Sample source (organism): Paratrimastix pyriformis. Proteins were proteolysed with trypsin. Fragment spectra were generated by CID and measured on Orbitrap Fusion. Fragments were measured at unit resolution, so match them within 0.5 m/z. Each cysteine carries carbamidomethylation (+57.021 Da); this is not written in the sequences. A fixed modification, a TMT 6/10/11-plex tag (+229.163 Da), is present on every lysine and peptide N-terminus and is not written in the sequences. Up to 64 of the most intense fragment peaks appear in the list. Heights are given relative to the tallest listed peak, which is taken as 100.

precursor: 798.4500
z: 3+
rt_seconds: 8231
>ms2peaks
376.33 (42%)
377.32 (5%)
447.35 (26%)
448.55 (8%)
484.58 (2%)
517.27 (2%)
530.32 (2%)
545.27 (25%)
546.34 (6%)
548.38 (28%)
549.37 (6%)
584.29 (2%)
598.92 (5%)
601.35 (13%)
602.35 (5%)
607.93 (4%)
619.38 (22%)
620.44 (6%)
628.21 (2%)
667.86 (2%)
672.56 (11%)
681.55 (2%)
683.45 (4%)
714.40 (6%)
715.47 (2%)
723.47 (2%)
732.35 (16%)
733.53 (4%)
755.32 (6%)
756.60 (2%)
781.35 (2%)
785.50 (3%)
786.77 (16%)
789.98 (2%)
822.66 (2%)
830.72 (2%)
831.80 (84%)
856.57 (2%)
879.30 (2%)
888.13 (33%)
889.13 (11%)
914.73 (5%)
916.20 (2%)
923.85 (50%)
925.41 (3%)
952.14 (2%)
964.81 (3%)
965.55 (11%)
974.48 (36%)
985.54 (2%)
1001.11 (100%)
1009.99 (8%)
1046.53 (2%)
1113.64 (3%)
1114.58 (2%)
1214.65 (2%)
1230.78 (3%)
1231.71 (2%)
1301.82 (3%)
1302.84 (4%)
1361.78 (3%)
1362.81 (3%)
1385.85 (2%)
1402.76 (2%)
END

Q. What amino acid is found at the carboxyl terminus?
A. Residue: lysine (K).

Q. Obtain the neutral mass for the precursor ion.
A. 2392.328 Da, which is the difference m/z − 1.00728 multiplied by 3.

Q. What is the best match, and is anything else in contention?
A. DSIPITEQTFTQALATAK
Confidence: 0.99

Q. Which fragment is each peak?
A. 831.80 b13++, 923.85 b15++, 376.33 y1, 974.48 b16++, 888.13 b14++, 548.38 y3, 447.35 y2, 545.27 b3, 619.38 y4, 732.35 y5, 786.77 b12-H2O++, 601.35 y4-H2O, 672.56 b10-H2O++, 1009.99 b17++, 549.37 y3 isotope, 546.34 b3 isotope, 620.44 y4 isotope, 714.40 y5-H2O, 755.32 b5, 377.32 y1 isotope, 598.92 b9-H2O++, 607.93 b9++, 733.53 y5 isotope, 785.50 y6-H2O, 1113.64 b8, 1361.78 b10, 856.57 b6, 985.54 b7, 1214.65 b9, 1114.58 b8 isotope

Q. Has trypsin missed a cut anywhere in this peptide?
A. No.